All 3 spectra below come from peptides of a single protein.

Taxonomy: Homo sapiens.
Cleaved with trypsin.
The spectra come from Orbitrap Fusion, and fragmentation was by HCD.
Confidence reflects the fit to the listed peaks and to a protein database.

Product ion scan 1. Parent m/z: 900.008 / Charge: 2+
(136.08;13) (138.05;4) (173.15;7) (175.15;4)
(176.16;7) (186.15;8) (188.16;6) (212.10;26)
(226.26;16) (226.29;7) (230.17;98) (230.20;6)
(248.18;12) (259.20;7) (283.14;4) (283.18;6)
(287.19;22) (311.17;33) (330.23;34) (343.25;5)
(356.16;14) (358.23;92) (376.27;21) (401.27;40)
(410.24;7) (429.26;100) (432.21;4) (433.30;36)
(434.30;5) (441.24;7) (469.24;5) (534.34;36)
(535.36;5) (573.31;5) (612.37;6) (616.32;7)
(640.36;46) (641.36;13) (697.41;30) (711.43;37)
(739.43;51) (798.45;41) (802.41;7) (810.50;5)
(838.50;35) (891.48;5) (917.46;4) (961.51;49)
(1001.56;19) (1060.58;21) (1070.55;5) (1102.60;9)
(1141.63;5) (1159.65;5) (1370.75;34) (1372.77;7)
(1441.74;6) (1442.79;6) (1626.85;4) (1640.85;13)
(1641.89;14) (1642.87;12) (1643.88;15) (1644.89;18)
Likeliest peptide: [TMT6plex]-GAAPNVVYTYTGK[TMT6plex] [0.99]
Peak annotations: {"y(1)": 376.27, "y(2)": 433.30, "y(3)": 534.34, "y(4)": 697.41, "y(5)": 798.45, "y(6)": 961.51, "y(7)": 1060.58, "y(8)": 1159.65, "y(10)": 1370.75, "b(1)": 287.19, "b(2)": 358.23, "b(3)": 429.26, "b(5)": 640.36, "b(6)": 739.43, "b(7)": 838.50, "b(8)": 1001.56, "b(9)": 1102.60, "a(1)": 259.20, "a(2)": 330.23, "a(3)": 401.27, "a(5)": 612.37, "a(6)": 711.43, "a(7)": 810.50, "int. PN": 212.10, "int. APN": 283.14, "int. PNV": 311.17, "imm. Y": 136.08, "whole tag": 230.17}

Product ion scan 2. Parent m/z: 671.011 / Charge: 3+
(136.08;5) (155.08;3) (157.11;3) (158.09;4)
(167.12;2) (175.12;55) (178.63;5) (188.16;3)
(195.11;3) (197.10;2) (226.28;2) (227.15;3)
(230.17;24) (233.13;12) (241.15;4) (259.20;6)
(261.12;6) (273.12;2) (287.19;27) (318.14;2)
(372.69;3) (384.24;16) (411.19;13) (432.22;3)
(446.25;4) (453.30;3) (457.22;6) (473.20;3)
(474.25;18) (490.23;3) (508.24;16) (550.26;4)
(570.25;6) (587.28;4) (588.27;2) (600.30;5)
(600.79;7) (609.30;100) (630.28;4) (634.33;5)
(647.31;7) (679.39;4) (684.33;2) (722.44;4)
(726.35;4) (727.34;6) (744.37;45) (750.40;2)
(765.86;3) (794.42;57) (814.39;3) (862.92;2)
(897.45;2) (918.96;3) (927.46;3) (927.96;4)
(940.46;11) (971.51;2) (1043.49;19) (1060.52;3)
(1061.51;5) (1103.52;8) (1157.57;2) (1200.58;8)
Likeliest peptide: [TMT6plex]-GPPPTDPYGRPPPYDR [0.99]
Peak annotations: {"y(1)": 175.12, "y(4)": 550.26, "y(5)": 647.31, "y(6)": 744.37, "y(6) 2+": 372.69, "y(10) 2+": 609.30, "y(13) 2+": 765.86, "y(14) 2+": 814.39, "y(15) 2+": 862.92, "b(1)": 287.19, "b(2)": 384.24, "b(5)": 679.39, "b(6)": 794.42, "b(10) 2+": 634.33, "b(15) 2+": 918.96, "y(1)-H2O": 157.11, "y(1)-NH3": 158.09, "y(2)-NH3": 273.12, "y(5)-NH3": 630.28, "y(6)-H2O": 726.35, "y(6)-NH3": 727.34, "y(8)-NH3": 940.46, "y(9)-NH3": 1103.52, "y(10)-NH3": 1200.58, "y(10)-H2O 2+": 600.30, "y(10)-NH3 2+": 600.79, "a(1)": 259.20, "a(3)": 453.30, "int. PP-CO": 167.12, "int. PP": 195.11, "int. PY-CO": 233.13, "int. PY": 261.12, "int. PYG": 318.14, "int. PPTD": 411.19, "int. PPYD": 473.20, "int. PYGR": 474.25, "int. PPPTD": 508.24, "int. PPPYD": 570.25, "imm. Y": 136.08, "whole tag": 230.17}

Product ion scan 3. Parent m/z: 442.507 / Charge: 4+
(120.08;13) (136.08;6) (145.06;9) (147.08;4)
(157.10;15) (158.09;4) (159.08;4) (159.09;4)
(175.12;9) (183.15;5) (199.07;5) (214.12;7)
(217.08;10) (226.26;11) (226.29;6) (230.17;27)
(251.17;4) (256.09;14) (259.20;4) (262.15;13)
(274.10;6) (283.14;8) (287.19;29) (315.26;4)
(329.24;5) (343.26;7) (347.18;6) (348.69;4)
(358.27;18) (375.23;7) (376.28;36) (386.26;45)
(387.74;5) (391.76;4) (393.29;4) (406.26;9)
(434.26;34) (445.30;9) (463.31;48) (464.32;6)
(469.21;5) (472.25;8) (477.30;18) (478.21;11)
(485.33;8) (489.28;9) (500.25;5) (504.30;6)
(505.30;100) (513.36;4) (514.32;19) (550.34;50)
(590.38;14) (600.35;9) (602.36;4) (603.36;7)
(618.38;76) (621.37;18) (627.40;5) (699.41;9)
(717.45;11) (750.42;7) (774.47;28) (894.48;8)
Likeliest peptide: [TMT6plex]-GFALVGVGSEASSK[TMT6plex] [0.99]
Peak annotations: {"y(1)": 376.28, "y(2)": 463.31, "y(3)": 550.34, "y(4)": 621.37, "y(5)": 750.42, "y(7)": 894.48, "b(1)": 287.19, "b(2)": 434.26, "b(3)": 505.30, "b(4)": 618.38, "b(5)": 717.45, "b(6)": 774.47, "y(1)-H2O": 358.27, "y(2)-H2O": 445.30, "y(4)-H2O": 603.36, "a(1)": 259.20, "a(2)": 406.26, "a(3)": 477.30, "a(4)": 590.38, "int. GS": 145.06, "int. VG": 157.10, "int. AS": 159.08, "int. SE-H2O": 199.07, "int. GVG": 214.12, "int. SE": 217.08, "int. GSE-H2O": 256.09, "int. GSE": 274.10, "imm. F": 120.08, "whole tag": 230.17}

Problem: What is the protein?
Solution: Cleavage and polyadenylation specificity factor subunit 6 (CPSF6, Q16630).

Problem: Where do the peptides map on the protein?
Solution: GAAPNVVYTYTGK (67-79), GFALVGVGSEASSK (125-138), GPPPTDPYGRPPPYDR (377-392).

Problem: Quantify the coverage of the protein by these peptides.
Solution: Coverage = 43/551 residues = 8%.